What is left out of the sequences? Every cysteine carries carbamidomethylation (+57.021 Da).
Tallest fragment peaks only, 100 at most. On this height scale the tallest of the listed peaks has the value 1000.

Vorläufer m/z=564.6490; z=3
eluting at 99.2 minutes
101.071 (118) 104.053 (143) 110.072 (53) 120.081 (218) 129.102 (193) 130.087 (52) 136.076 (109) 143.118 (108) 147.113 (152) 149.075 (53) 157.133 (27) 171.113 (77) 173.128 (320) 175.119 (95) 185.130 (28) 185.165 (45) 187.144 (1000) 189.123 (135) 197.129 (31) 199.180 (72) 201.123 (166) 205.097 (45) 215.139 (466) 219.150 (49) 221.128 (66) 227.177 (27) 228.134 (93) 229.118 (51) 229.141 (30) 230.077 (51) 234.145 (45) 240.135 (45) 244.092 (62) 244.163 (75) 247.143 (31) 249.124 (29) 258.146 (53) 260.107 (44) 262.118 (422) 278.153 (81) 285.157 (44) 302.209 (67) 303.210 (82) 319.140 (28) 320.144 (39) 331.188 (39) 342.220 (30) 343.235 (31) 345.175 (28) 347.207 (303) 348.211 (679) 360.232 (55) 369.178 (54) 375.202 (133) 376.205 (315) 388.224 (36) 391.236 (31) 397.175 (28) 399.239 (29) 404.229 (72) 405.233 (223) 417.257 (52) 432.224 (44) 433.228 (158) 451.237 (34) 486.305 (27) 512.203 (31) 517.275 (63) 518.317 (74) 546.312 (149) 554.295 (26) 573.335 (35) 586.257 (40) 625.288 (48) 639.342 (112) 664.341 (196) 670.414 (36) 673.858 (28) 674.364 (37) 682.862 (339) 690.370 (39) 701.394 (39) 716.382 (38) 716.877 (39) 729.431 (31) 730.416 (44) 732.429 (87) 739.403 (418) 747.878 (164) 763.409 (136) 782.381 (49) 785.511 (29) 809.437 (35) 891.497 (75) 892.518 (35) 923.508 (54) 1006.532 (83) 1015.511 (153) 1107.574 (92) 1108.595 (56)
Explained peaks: 120.081 -> immonium F; 175.119 -> y1; 187.144 -> a2; 197.129 -> b2-H2O; 215.139 -> b2; 240.135 -> int ISG-H2O; 258.146 -> int ISG; 345.175 -> int TDK; 517.275 -> y4; 554.295 -> y9++; 639.342 -> y11++; 664.341 -> y5; 673.858 -> y12-H2O++; 674.364 -> y12-H2O++ isotope; 682.862 -> y12++; 739.403 -> y13++; 763.409 -> y6; 891.497 -> y7; 1006.532 -> y8; 1107.574 -> y9
Proposed peptide: TLISGLTDKVFEVNR
Confidence: 0.99
Other candidates: none
Elemental formula: C75H126N20O24 | Monoisotopic mass: 1690.9254 Da | Matched intensity: 34% | Bonds covered: 10 of 14 | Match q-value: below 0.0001 | Source protein: Lysine--tRNA ligase (lysS, Q1MBK9) | Location: 239-253 | Protein's organism: Rhizobium johnstonii | Neutral mass: 1690.925 Da | Order not shown by the fragments: T1-L2, G5-L6, E12-N14

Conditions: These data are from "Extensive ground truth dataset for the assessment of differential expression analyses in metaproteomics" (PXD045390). The protease used was trypsin. The instrument was Orbitrap Exploris 480, and the fragmentation method was HCD.